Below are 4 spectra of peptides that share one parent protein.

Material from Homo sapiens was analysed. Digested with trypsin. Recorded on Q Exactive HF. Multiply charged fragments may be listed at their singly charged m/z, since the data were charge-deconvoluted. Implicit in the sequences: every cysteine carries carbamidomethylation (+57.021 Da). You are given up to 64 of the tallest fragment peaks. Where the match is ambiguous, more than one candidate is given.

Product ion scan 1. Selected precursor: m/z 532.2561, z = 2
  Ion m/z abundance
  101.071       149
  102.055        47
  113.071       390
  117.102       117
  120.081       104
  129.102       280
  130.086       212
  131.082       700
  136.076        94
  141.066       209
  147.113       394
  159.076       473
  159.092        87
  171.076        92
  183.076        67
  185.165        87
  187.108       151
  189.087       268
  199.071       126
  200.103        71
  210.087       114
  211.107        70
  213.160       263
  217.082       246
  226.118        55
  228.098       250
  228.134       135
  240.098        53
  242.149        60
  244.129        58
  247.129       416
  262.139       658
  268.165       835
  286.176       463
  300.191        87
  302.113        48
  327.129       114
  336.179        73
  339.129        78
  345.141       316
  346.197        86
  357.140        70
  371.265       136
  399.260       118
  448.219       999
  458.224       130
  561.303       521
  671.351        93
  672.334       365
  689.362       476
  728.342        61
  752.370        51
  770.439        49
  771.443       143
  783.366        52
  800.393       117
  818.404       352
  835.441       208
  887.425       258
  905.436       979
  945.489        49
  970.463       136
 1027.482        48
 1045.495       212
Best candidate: GTSEQIWDK [very strong]
Fragment ions: {"y1": 147.113, "y2": 262.139, "y3": 448.219, "y4": 561.303, "y5": 689.362, "y6": 818.404, "y7": 905.436, "b2": 159.076, "y1-H2O": 129.102, "y1-NH3": 130.086, "y2-H2O": 244.129, "y5-H2O": 671.351, "y5-NH3": 672.334, "y5-H2O²⁺": 336.179, "y6-H2O": 800.393, "y7-H2O": 887.425, "b2-H2O": 141.066, "b3-H2O": 228.098, "b4-H2O": 357.140, "a2": 131.082, "internal-TS-H2O": 171.076, "internal-TS": 189.087, "internal-SE-H2O": 199.071, "internal-SE": 217.082, "internal-QI": 242.149, "internal-WD": 302.113, "internal-SEQ-H2O": 327.129, "internal-SEQ": 345.141, "internal-SEQI": 458.224, "immonium Q": 101.071, "immonium E": 102.055, "immonium W": 159.092}

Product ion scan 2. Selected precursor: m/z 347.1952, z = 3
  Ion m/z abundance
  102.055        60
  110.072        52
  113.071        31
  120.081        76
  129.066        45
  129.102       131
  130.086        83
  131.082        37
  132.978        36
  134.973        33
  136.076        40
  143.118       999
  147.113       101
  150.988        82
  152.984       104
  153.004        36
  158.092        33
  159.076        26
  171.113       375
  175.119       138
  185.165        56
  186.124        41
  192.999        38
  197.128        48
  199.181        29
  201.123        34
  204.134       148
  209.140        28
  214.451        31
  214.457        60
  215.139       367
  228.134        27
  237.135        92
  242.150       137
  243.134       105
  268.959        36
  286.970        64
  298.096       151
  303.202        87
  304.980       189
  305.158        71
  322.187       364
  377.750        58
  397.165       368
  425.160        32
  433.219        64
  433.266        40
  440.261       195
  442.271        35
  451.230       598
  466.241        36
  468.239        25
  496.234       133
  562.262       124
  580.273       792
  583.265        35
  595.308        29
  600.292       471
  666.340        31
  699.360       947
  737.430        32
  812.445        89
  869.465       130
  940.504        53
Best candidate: VAGIVCHVGK [very strong]
Fragment ions: {"y1": 147.113, "y2": 204.134, "y3": 303.202, "y4": 440.261, "y5": 600.292, "y6": 699.360, "y7": 812.445, "y8": 869.465, "y9": 940.504, "b2": 171.113, "b3": 228.134, "y1-H2O": 129.102, "y1-NH3": 130.086, "y2-H2O": 186.124, "y5-NH3": 583.265, "a2": 143.118, "internal-AG": 129.066, "internal-HV-CO": 209.140, "internal-HV": 237.135, "internal-AGI": 242.150, "internal-CH": 298.096, "internal-VCH": 397.165, "internal-VCHV": 496.234, "immonium H": 110.072}

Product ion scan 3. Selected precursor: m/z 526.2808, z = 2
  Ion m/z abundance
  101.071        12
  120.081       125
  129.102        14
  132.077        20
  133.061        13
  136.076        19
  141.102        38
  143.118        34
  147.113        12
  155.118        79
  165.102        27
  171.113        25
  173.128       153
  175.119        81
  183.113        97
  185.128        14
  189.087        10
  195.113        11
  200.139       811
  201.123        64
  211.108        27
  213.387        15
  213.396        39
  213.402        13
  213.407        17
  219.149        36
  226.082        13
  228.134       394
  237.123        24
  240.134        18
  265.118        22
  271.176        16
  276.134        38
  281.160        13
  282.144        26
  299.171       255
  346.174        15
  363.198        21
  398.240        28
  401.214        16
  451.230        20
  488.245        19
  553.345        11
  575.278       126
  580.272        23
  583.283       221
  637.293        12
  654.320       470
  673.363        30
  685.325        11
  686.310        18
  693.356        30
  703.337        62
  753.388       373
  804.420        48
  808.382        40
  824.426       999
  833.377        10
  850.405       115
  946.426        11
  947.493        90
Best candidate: NIAVAGYSTR [very strong]
Fragment ions: {"y1": 175.119, "y3": 363.198, "y5": 583.283, "y6": 654.320, "y7": 753.388, "y8": 824.426, "b2": 228.134, "b3": 299.171, "b4": 398.240, "y3-NH3": 346.174, "y6-NH3": 637.293, "b2-NH3": 211.108, "b3-H2O": 281.160, "b3-NH3": 282.144, "a2": 200.139, "a3": 271.176, "internal-AV-CO": 143.118, "internal-AV": 171.113, "internal-IA": 185.128, "internal-ST": 189.087, "immonium Y": 136.076}

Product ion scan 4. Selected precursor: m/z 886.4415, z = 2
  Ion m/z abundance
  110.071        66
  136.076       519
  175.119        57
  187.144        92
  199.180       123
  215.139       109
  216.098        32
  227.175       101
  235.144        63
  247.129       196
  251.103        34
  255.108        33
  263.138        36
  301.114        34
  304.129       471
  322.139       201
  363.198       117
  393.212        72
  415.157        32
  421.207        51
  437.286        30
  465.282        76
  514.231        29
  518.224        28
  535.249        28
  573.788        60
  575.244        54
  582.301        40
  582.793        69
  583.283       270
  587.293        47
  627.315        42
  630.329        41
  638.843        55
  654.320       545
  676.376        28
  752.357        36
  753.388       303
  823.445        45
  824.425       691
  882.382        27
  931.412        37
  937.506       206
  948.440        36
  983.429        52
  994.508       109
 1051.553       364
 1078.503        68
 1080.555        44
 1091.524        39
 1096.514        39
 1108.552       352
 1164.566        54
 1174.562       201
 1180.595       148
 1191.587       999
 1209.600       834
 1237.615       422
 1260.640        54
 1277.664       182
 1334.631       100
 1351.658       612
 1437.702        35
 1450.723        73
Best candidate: ASYVNGENIAVAGYSTR [strong]
Fragment ions: {"y1": 175.119, "y3": 363.198, "y5": 583.283, "y6": 654.320, "y7": 753.388, "y8": 824.425, "y9": 937.506, "y10": 1051.553, "y11": 1180.595, "y12": 1237.615, "y13": 1351.658, "y14": 1450.723, "b3": 322.139, "b4": 421.207, "b5": 535.249, "b9": 948.440, "y13-NH3": 1334.631, "b3-H2O": 304.129, "b5-NH3": 518.224, "b6-NH3": 575.244, "b9-NH3": 931.412, "a4": 393.212, "internal-YV-CO": 235.144, "internal-SY": 251.103, "internal-YV": 263.138, "internal-NGE": 301.114, "internal-NGEN": 415.157, "immonium Y": 136.076}

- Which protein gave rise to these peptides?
  Dehydrogenase/reductase SDR family member 2, mitochondrial (DHRS2, Q13268).

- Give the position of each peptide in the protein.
  VAGIVCHVGK (87-96), GTSEQIWDK (132-140), ASYVNGENIAVAGYSTR (263-279), NIAVAGYSTR (270-279).

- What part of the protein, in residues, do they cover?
  They cover 13% of the protein, 36 of its 280 residues.